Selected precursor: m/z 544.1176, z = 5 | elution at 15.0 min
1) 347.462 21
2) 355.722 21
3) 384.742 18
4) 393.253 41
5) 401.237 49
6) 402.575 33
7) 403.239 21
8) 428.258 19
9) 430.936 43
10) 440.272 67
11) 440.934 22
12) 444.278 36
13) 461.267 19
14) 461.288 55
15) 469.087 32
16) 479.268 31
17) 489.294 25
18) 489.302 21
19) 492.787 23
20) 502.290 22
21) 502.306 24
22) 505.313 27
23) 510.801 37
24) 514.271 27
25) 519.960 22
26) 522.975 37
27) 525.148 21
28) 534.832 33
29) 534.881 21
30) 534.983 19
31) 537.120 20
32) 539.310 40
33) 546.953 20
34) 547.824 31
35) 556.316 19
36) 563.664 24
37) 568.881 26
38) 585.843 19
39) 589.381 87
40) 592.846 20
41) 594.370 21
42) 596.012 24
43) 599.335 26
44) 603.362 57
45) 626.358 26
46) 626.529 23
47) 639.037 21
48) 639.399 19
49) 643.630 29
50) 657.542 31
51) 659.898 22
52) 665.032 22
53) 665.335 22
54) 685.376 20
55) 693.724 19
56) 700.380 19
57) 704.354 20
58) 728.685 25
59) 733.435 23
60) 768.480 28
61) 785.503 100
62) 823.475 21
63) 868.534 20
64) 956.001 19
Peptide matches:
* HLRKLEKDGKIFYTTTPVKKWK (confidence 90%)
Mods: none
Explained intensity: 41%
Cleavages seen: 8 of 21
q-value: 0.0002
From protein: Endoribonuclease LACTB2 (Lactb2, Q99KR3)
Residues: 264-285
Protein's organism: Mus musculus
Measured neutral mass: 2715.552 Da
Residues whose order the peaks leave open: H1-D8, Y13-T16, P17-V18, K20-K22
What each peak is: {"461.288": "y3+", "589.381": "y4+", "785.503": "y6+", "393.253": "y6++", "626.358": "y10++", "510.801": "b8++", "539.310": "b9++", "603.362": "b10++", "402.575": "b10+++", "659.898": "b11++", "440.272": "b11+++", "733.435": "b12++", "489.294": "b12+++", "768.480": "y6-NH3+", "384.742": "y6-NH3++", "868.534": "y7-H2O+", "444.278": "b7-H2O++", "502.290": "b8-NH3++", "639.399": "int PVKKW"}

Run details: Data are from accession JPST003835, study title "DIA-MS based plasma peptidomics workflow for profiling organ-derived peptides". Origin (species): Mus musculus. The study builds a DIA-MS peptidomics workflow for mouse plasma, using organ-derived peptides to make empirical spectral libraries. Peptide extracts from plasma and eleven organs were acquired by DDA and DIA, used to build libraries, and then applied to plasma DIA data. The sample: material: kidney; extract: endogenous peptide extract. Undigested sample; no protease applied. The mass spectrometer used for acquisition was timsTOF HT.